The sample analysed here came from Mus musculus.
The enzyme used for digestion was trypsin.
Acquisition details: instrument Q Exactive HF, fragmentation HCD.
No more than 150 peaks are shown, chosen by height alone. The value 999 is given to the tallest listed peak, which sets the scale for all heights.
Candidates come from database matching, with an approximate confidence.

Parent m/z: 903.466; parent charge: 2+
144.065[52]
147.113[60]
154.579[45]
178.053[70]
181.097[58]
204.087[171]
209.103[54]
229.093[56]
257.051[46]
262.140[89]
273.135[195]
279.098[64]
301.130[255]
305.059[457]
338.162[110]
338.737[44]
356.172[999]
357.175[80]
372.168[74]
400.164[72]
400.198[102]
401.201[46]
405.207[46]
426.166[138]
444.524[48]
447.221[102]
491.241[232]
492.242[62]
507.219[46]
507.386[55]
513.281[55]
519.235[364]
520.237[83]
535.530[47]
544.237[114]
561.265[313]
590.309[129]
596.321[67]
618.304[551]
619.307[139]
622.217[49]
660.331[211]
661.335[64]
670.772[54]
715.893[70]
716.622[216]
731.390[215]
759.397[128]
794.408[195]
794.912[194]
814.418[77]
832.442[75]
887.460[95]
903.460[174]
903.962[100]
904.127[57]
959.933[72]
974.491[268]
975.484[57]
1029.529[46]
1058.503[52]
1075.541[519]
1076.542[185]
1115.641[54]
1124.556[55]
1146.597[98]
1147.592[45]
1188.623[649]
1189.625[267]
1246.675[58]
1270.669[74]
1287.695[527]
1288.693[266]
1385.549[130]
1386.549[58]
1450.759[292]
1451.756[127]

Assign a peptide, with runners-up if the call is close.
FAHYVITSQVVNNADK, probability 99%

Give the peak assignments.
* 147.113 = y1
* 209.103 = AH internal
* 229.093 = NN internal
* 262.140 = y2
* 273.135 = HY-CO internal
* 301.130 = HY internal
* 338.162 = b3-H2O
* 356.172 = b3
* 357.175 = b3 isotope
* 372.168 = AHY internal
* 400.198 = HYV internal
* 401.201 = HYV internal isotope
* 447.221 = y4
* 491.241 = a4
* 492.242 = a4 isotope
* 513.281 = HYVI internal
* 519.235 = b4
* 520.237 = b4 isotope
* 544.237 = y5-NH3
* 561.265 = y5
* 590.309 = a5
* 618.304 = b5
* 619.307 = b5 isotope
* 660.331 = y6
* 661.335 = y6 isotope
* 731.390 = b6
* 759.397 = y7
* 794.408 = y14²⁺
* 794.912 = y14²⁺ isotope
* 814.418 = b7-H2O
* 832.442 = b7
* 887.460 = y8
* 903.460 = p²⁺
* 903.962 = p²⁺ isotope
* 974.491 = y9
* 1075.541 = y10
* 1076.542 = y10 isotope
* 1146.597 = b10
* 1147.592 = b10 isotope
* 1188.623 = y11
* 1189.625 = y11 isotope
* 1270.669 = y12-NH3
* 1287.695 = y12
* 1288.693 = y12 isotope
* 1450.759 = y13
* 1451.756 = y13 isotope

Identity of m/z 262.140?
The peak at m/z 262.140 is assigned to y2, which represents the last 2 residues (DK), charge 1+.